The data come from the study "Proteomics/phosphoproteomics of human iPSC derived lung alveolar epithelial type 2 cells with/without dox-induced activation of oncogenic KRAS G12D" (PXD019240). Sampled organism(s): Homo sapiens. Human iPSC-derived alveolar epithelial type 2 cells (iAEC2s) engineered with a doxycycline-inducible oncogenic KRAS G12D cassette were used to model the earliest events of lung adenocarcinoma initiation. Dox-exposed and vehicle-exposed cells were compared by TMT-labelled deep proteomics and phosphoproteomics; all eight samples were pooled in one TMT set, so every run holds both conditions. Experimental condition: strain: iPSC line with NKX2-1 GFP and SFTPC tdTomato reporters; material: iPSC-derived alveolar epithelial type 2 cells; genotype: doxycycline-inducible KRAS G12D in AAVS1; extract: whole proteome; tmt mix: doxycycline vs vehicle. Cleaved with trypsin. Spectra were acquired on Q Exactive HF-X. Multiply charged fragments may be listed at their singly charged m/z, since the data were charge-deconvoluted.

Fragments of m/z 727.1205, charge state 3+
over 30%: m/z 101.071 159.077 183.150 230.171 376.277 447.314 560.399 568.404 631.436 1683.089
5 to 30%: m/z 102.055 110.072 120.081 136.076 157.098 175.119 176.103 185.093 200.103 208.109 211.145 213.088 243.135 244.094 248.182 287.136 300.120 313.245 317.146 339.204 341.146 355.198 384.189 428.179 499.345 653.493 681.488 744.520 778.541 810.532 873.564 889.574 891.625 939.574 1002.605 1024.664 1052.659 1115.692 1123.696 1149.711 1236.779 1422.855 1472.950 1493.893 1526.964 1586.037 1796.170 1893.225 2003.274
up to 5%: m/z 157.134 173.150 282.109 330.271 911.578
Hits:
  SAQPLPLK(+229.16)IEELALAK(+229.16) (0.99)
Precursor mass error: +0.2 ppm
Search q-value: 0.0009
Source protein: Apoptotic chromatin condensation inducer in the nucleus (ACIN1, Q9UKV3)
Protein's organism: Homo sapiens
Precursor neutral mass: 2178.340 Da
Stretches of unproven order: S1-A2
Fragment assignments:
376.28 → y1
447.31 → y2
560.40 → y3
631.44 → y4
744.52 → y5
873.56 → y6
1002.61 → y7
1115.69 → y8
1472.95 → y9
1586.04 → y10
1683.09 → y11
1796.17 → y12
1893.23 → y13
159.08 → b2
287.14 → b3
384.19 → b4
2003.27 → y14-H2O
183.15 → int PL-CO
200.10 → int AQ
211.15 → int PL
243.14 → int IE
339.20 → int QPL
568.40 → int PLK(+229.16)
681.49 → int LPLK(+229.16)
778.54 → int PLPLK(+229.16)
810.53 → int PLK(+229.16)IE
891.63 → int PLPLK(+229.16)I
939.57 → int PLK(+229.16)IEE
101.07 → immonium Q
102.06 → immonium E
230.17 → cleaved tag